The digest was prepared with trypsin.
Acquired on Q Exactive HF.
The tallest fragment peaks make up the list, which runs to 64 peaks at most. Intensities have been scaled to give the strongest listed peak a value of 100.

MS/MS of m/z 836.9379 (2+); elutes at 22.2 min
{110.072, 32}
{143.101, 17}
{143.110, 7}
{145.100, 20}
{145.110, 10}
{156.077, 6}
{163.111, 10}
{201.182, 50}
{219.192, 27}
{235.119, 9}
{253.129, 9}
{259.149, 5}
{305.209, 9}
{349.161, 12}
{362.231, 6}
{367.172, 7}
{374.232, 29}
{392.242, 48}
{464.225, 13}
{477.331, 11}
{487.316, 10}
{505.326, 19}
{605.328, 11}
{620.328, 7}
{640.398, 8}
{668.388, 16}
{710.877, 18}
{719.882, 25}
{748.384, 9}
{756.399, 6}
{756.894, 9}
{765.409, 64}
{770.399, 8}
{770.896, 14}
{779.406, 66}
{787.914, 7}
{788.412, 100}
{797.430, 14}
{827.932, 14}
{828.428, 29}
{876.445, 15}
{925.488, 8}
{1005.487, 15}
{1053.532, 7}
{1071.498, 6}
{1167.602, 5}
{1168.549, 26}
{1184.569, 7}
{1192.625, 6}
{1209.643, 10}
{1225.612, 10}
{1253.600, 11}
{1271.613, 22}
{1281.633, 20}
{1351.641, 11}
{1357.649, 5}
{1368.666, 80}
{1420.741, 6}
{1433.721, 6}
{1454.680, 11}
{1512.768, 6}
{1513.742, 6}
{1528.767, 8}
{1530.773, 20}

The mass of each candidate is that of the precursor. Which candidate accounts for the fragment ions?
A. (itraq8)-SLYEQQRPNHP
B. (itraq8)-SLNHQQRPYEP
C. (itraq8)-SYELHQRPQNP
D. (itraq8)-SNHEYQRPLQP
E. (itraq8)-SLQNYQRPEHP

The answer is A. Matched b and y ions per candidate: 20 for A, 5 for B, 5 for C, 4 for D and 8 for E.

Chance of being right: 99%
Peak identities: {"110.072": "immonium H", "235.119": "y2-H2O", "253.129": "y2", "305.209": "tag ion", "349.161": "y3-H2O", "367.172": "y3", "392.242": "b1", "464.225": "y4", "477.331": "a2", "487.316": "b2-H2O", "505.326": "b2", "605.328": "b7^2", "620.328": "y5", "640.398": "a3", "668.388": "b3", "710.877": "b9^2", "748.384": "y6", "770.399": "b10-H2O^2", "770.896": "b10-NH3^2", "779.406": "b10^2", "797.430": "b4", "827.932": "prec-H2O^2", "828.428": "prec-NH3^2", "876.445": "y7", "925.488": "b5", "1005.487": "y8", "1053.532": "b6", "1168.549": "y9", "1192.625": "b7-NH3", "1209.643": "b7", "1281.633": "y10", "1420.741": "b9"}